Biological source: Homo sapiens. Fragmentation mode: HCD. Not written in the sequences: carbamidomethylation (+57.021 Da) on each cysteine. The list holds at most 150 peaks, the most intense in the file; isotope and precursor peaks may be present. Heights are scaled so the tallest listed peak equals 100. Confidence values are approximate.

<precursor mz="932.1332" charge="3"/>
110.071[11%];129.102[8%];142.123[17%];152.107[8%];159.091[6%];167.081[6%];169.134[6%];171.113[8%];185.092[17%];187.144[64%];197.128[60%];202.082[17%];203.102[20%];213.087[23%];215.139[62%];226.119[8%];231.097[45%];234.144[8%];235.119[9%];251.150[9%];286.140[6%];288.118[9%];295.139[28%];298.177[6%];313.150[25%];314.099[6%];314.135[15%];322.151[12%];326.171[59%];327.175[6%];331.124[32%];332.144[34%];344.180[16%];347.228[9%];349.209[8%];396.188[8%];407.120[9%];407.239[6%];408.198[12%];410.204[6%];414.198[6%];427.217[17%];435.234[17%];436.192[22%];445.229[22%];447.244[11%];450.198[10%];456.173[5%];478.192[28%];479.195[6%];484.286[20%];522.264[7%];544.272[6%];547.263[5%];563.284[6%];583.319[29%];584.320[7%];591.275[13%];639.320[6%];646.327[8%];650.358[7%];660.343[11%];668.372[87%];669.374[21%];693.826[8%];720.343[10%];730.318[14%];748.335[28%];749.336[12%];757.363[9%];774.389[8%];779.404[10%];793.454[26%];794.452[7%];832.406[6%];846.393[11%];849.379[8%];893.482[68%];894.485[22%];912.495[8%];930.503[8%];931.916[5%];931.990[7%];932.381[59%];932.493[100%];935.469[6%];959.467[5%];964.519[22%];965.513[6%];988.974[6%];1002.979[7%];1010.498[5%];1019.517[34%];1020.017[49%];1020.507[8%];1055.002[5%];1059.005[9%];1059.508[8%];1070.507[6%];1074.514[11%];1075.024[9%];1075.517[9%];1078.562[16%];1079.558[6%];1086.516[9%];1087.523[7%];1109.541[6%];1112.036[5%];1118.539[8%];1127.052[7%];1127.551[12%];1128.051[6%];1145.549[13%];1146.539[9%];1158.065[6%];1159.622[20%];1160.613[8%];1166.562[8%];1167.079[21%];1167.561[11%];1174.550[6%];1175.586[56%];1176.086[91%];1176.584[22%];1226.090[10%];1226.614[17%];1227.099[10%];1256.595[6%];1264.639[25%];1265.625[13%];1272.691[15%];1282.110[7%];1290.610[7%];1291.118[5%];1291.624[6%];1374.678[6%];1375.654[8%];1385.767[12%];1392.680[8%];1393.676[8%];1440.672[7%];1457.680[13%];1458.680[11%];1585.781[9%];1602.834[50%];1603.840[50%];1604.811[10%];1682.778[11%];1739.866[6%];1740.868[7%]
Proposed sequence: ITETPSQPNSHPIQWNAPQPSHISK
Certainty: very high, 99%
Alternatives: nothing close
Modified residues: none; Calculated mass: 2793.3834 Da; Precursor mass error: -2.0 ppm; Intensity explained: 60%; Bonds covered: 14 of 24; Species: Homo sapiens
Fragment ions:
110.071 → imm H
129.102 → y1-18
159.091 → imm W
167.081 → internal-PS-18
185.092 → internal-PS
187.144 → a2
197.128 → b2-18
202.082 → internal-NS
203.102 → internal-TE-28
213.087 → internal-TE-18
215.139 → b2
226.119 → internal-QP
231.097 → internal-TE
234.144 → y2
235.119 → internal-HP
251.150 → internal-HI
286.140 → internal-TPS
295.139 → internal-PSQ-18
313.150 → internal-PSQ
314.135 → internal-TET-18
322.151 → internal-SHP
326.171 → b3-18
327.175 → b3-18+i
332.144 → internal-TET
344.180 → b3
347.228 → y3
410.204 → internal-PSQP
414.198 → internal-TPSQ
427.217 → b4-18
435.234 → internal-SHPI
436.192 → internal-PNSH
445.229 → b4
447.244 → y8(2+)
484.286 → y4
522.264 → internal-PSHIS
547.263 → internal-PQPSH
639.320 → internal-PIQWN
646.327 → internal-PNSHPI
650.358 → y6-18
660.343 → internal-PQPSHI
668.372 → y6
669.374 → y6+i
757.363 → b7
779.404 → y7-17
893.482 → y8
894.485 → y8+i
964.519 → y9
1019.517 → y18(2+)
1020.017 → y18(2+)+i
1055.002 → b19-18(2+)
1078.562 → y10
1079.558 → y10+i
1118.539 → y20-17(2+)
1127.052 → y20(2+)
1127.551 → y20(2+)+i
1128.051 → y20(2+)+2i
1167.079 → y21-17(2+)
1174.550 → b11-18
1175.586 → y21(2+)
1176.086 → y21(2+)+i
1176.584 → y21(2+)+2i
1264.639 → y11
1282.110 → y23-17(2+)
1374.678 → y12-18
1602.834 → y14
1603.840 → y14+i